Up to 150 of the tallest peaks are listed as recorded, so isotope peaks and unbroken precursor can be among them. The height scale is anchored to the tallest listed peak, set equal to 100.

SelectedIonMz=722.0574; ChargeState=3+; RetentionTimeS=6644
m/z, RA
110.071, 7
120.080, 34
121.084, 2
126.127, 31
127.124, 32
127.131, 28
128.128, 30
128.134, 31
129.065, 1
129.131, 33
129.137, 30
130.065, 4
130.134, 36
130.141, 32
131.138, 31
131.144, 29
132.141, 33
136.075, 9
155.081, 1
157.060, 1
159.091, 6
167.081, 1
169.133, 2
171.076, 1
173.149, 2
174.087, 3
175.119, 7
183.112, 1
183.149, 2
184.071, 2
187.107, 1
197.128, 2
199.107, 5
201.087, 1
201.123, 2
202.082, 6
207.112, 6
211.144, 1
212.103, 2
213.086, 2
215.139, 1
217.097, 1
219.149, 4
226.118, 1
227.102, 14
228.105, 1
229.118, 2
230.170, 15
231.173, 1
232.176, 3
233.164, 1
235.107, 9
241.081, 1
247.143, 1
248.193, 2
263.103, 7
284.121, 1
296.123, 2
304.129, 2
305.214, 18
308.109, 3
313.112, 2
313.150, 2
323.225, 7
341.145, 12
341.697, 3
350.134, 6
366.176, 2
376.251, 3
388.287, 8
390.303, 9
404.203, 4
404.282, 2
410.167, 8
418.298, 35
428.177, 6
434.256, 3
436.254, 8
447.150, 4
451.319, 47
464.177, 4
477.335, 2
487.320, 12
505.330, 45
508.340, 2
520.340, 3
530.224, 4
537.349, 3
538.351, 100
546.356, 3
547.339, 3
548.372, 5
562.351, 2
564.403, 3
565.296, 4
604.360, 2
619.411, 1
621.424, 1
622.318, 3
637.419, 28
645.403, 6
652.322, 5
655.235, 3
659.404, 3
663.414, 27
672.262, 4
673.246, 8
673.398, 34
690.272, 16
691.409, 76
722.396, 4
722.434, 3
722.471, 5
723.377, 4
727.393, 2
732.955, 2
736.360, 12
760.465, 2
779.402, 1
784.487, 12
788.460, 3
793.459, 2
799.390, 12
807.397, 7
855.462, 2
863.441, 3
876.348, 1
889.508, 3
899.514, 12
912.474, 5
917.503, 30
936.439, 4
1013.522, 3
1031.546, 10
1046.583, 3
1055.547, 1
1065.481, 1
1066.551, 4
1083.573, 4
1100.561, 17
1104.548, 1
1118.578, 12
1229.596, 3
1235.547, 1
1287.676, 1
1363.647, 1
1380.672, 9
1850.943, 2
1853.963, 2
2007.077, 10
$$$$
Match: (+304.21)-ISWPENSFDFVSK(+304.21)
Estimated confidence: confident
PTMs: a TMTpro tag on the N-terminus and a TMTpro tag on K13
Chemical formula: C89[13C]14H152N18[15N]4O28
Calculated mass: 2163.1498 Da
Precursor error: +0.3 ppm
Explained intensity: 78%
Organism: Mus musculus
Precursor neutral mass: 2163.150 Da
Peak annotations:
120.080,Imm-F
121.084,Imm-F M+1
126.127,reporter ion
127.124,reporter ion
127.131,reporter ion
128.128,reporter ion
128.134,reporter ion
129.131,reporter ion
129.137,reporter ion
130.134,reporter ion
130.141,reporter ion
131.138,reporter ion
131.144,reporter ion
132.141,reporter ion
159.091,Imm-W
174.087,NS-CO internal
184.071,NS-H2O internal
187.107,VS internal
199.107,PE-CO internal
202.082,NS internal
207.112,SF-CO internal
217.097,SF-H2O internal
219.149,FV-CO internal
227.102,PE internal
228.105,PE internal M+1
235.107,SF internal
247.143,FV internal
263.103,FD internal
305.214,cleaved tag
341.145,PEN internal
350.134,SFD internal
390.303,a1
418.298,b1
428.177,PENS internal
451.319,y1
464.177,NSFD internal
477.335,a2
487.320,b2-H2O
505.330,b2
520.340,y2-H2O
538.351,y2
619.411,y3-H2O
637.419,y3
663.414,a3
673.398,b3-H2O
690.272,PENSFD internal
691.409,b3
760.465,a4
784.487,y4
788.460,b4
889.508,a5
899.514,y5
917.503,b5
1031.546,b6
1046.583,y6
1100.561,b7-H2O
1118.578,b7
1363.647,b9-NH3
1380.672,b9

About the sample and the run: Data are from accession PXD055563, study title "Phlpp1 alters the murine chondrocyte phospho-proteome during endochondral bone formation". Sampled organism(s): Mus musculus. Sample details: material: chondrocytes; extract: total protein (unenriched); fraction: 01. The digesting enzyme was trypsin. Instrument: Orbitrap Fusion Lumos.